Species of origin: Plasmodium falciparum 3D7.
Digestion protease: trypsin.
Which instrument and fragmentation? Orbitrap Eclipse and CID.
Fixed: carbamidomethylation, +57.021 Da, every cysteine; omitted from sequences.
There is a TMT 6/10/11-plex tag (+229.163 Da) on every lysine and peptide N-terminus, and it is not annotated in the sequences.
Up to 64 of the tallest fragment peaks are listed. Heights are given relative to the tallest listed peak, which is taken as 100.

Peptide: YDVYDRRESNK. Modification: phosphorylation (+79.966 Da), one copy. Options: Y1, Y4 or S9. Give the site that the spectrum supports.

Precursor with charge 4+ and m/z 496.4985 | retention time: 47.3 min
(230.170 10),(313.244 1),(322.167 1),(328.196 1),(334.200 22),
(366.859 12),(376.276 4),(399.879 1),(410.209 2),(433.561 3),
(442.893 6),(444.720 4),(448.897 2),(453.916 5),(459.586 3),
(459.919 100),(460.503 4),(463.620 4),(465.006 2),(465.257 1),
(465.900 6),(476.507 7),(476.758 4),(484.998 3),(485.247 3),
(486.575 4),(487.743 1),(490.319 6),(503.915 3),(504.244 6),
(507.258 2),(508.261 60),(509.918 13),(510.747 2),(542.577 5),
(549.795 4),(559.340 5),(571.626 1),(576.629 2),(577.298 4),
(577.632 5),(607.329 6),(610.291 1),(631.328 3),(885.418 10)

The modified residue is S9: YDVYDRRES(ph)NK. With the modification on S9 there is a fit to y6^3+ at 366.859, b8^3+ at 442.893 and b5 at 885.418; with it on Y4 there is not. There is a fit between y6^3+ at 366.859, b2 at 508.261 and b5 at 885.418 and S9, and none between y6^3+ at 366.859, b2 at 508.261 and b5 at 885.418 and Y1.

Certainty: 0.99
Peak assignments:
m/z 230.170: cleaved tag
m/z 366.859: y6^3+
m/z 376.276: y1
m/z 399.879: b7^3+
m/z 442.893: b8^3+
m/z 490.319: y2
m/z 508.261: b2
m/z 559.340: y3-H3PO4
m/z 607.329: b3
m/z 885.418: b5